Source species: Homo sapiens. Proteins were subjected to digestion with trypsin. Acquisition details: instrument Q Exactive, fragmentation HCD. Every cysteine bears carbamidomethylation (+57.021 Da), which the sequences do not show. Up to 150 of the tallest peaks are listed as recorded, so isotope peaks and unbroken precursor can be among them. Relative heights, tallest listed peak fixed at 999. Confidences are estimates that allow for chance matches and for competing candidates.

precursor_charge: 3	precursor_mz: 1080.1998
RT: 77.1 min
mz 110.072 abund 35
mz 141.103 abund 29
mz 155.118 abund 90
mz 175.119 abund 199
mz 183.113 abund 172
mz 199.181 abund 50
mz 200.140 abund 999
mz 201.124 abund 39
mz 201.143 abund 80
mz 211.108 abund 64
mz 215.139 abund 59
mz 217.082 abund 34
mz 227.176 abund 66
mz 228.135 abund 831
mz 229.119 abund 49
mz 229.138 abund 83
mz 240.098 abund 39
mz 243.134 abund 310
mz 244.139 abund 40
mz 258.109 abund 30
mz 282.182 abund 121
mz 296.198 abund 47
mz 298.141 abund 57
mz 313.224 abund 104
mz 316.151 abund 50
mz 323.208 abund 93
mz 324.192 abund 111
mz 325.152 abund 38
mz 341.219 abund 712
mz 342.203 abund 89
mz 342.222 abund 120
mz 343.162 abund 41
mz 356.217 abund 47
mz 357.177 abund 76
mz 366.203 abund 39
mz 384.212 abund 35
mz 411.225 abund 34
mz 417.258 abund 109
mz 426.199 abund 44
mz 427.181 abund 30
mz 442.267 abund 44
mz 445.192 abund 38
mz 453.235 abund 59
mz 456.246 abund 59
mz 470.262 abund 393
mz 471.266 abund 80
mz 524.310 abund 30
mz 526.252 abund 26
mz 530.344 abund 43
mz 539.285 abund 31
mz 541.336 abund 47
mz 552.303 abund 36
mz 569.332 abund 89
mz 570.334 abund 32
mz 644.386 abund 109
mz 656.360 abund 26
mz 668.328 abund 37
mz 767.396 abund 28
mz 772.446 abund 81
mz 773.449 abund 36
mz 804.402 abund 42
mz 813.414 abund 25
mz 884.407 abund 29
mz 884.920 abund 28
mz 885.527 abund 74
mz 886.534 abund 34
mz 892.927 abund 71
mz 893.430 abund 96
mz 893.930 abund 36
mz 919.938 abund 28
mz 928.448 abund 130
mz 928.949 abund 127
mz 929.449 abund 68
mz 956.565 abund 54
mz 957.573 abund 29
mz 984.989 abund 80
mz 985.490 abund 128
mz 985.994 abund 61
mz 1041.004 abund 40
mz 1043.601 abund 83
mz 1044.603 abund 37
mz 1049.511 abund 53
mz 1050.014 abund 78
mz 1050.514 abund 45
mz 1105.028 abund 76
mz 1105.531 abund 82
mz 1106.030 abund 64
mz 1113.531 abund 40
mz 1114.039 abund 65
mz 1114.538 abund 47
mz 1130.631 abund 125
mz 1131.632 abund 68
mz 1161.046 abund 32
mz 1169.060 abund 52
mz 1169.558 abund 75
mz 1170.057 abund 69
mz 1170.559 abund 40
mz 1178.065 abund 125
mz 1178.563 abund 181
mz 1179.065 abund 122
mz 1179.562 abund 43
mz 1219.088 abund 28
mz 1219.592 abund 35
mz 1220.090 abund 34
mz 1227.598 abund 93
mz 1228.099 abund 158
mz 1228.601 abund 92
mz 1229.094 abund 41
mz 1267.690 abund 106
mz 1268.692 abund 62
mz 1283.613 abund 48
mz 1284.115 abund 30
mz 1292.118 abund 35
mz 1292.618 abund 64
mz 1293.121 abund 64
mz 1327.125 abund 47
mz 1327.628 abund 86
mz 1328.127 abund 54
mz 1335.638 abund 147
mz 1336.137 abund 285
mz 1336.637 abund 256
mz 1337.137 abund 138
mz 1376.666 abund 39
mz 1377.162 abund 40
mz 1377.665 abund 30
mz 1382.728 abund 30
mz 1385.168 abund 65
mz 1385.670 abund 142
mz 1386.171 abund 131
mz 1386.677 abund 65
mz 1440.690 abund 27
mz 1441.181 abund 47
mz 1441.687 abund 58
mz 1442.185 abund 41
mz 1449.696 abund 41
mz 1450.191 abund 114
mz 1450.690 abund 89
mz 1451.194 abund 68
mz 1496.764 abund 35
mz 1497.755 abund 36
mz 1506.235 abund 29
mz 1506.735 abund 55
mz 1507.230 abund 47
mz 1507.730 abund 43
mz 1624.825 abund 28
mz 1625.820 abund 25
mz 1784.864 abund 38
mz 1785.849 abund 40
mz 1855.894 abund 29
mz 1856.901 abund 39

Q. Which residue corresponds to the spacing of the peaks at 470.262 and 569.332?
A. The spacing of 99.070 matches valine (V), whose residue mass is 99.068.

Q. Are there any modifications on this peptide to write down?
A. The answer is yes: a diglycine remnant of ubiquitin on K26.

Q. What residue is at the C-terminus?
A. R, that is, arginine.

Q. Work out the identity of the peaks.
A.
| m/z | ion |
|---|---|
| 175.12 | y1+ |
| 417.26 | y2+ |
| 530.34 | y3+ |
| 644.39 | y4+ |
| 772.45 | y5+ |
| 885.53 | y6+ |
| 956.57 | y7+ |
| 1043.60 | y8+ |
| 1130.63 | y9+ |
| 1267.69 | y10+ |
| 1382.73 | y11+ |
| 1496.76 | y12+ |
| 1624.83 | y13+ |
| 1784.86 | y14+ |
| 892.93 | y14++ |
| 1855.89 | y15+ |
| 928.45 | y15++ |
| 984.99 | y16++ |
| 1049.51 | y17++ |
| 1113.53 | y18++ |
| 1178.07 | y19++ |
| 1227.60 | y20++ |
| 1292.12 | y21++ |
| 1335.64 | y22++ |
| 1385.17 | y23++ |
| 1449.70 | y24++ |
| 1506.24 | y25++ |
| 228.14 | b2+ |
| 341.22 | b3+ |
| 470.26 | b4+ |
| 569.33 | b5+ |
| 656.36 | b6+ |
| 804.40 | y13-NH3++ |
| 884.41 | y14-NH3++ |
| 919.94 | y15-NH3++ |
| 1041.00 | y17-NH3++ |
| 1105.03 | y18-NH3++ |
| 1169.06 | y19-H2O++ |
| 1219.09 | y20-NH3++ |
| 1283.61 | y21-NH3++ |
| 1327.13 | y22-NH3++ |
| 1376.67 | y23-NH3++ |
| 1440.69 | y24-H2O++ |
| 211.11 | b2-NH3+ |
| 323.21 | b3-H2O+ |
| 324.19 | b3-NH3+ |
| 453.24 | b4-NH3+ |
| 552.30 | b5-NH3+ |
| 767.40 | b7-H2O+ |
| 200.14 | a2+ |
| 313.22 | a3+ |
| 442.27 | a4+ |
| 541.34 | a5+ |
| 199.18 | LL-CO internal |
| 201.12 | EV-CO internal |
| 215.14 | LE-CO internal |
| 217.08 | SE internal |
| 227.18 | LL internal |
| 229.12 | EV internal |
| 240.10 | EQ-H2O internal |
| 243.13 | LE internal |
| 258.11 | EQ internal |
| 298.14 | EVS-H2O internal |
| 316.15 | EVS internal |
| 342.20 | LEV internal |
| 356.22 | LLE internal |
| 357.18 | VEQ internal |
| 445.19 | EVSE internal |
| 110.07 | immonium H |
| 201.14 | a2+ isotope |
| 229.14 | b2+ isotope |
| 244.14 | LE internal isotope |
| 342.22 | b3+ isotope |
| 471.27 | b4+ isotope |
| 570.33 | b5+ isotope |
| 773.45 | y5+ isotope |
| 886.53 | y6+ isotope |
| 893.43 | y14++ isotope |
| 893.93 | y14++ 2nd isotope |
| 928.95 | y15++ isotope |
| 929.45 | y15++ 2nd isotope |
| 957.57 | y7+ isotope |
| 985.49 | y16++ isotope |
| 985.99 | y16++ 2nd isotope |
| 1044.60 | y8+ isotope |
| 1050.01 | y17++ isotope |
| 1050.51 | y17++ 2nd isotope |
| 1105.53 | y18-NH3++ isotope |
| 1106.03 | y18-NH3++ 2nd isotope |
| 1114.04 | y18++ isotope |
| 1114.54 | y18++ 2nd isotope |
| 1131.63 | y9+ isotope |
| 1169.56 | y19-H2O++ isotope |
| 1170.06 | y19-H2O++ 2nd isotope |
| 1170.56 | y19-H2O++ 3rd isotope |
| 1178.56 | y19++ isotope |
| 1179.07 | y19++ 2nd isotope |
| 1179.56 | y19++ 3rd isotope |
| 1219.59 | y20-NH3++ isotope |
| 1220.09 | y20-NH3++ 2nd isotope |
| 1228.10 | y20++ isotope |
| 1228.60 | y20++ 2nd isotope |
| 1229.09 | y20++ 3rd isotope |
| 1268.69 | y10+ isotope |
| 1284.12 | y21-NH3++ isotope |
| 1292.62 | y21++ isotope |
| 1293.12 | y21++ 2nd isotope |
| 1327.63 | y22-NH3++ isotope |
| 1328.13 | y22-NH3++ 2nd isotope |
| 1336.14 | y22++ isotope |
| 1336.64 | y22++ 2nd isotope |
| 1337.14 | y22++ 3rd isotope |
| 1377.16 | y23-NH3++ isotope |
| 1377.67 | y23-NH3++ 2nd isotope |
| 1385.67 | y23++ isotope |
| 1386.17 | y23++ 2nd isotope |
| 1386.68 | y23++ 3rd isotope |
| 1441.18 | y24-H2O++ isotope |
| 1441.69 | y24-H2O++ 2nd isotope |
| 1442.19 | y24-H2O++ 3rd isotope |
| 1450.19 | y24++ isotope |
| 1450.69 | y24++ 2nd isotope |
| 1451.19 | y24++ 3rd isotope |
| 1497.76 | y12+ isotope |
| 1506.74 | y25++ isotope |
| 1507.23 | y25++ 2nd isotope |
| 1507.73 | y25++ 3rd isotope |
| 1625.82 | y13+ isotope |
| 1856.90 | y15+ isotope |

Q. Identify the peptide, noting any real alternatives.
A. NLLEVSEVEQELACQNDHSSALQNIK[GG]R [99%]

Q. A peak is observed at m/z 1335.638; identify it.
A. Ion y22++ is the peak at m/z 1335.638: the last 22 residues (SEVEQELACQNDHSSALQNIKR), charge 2+.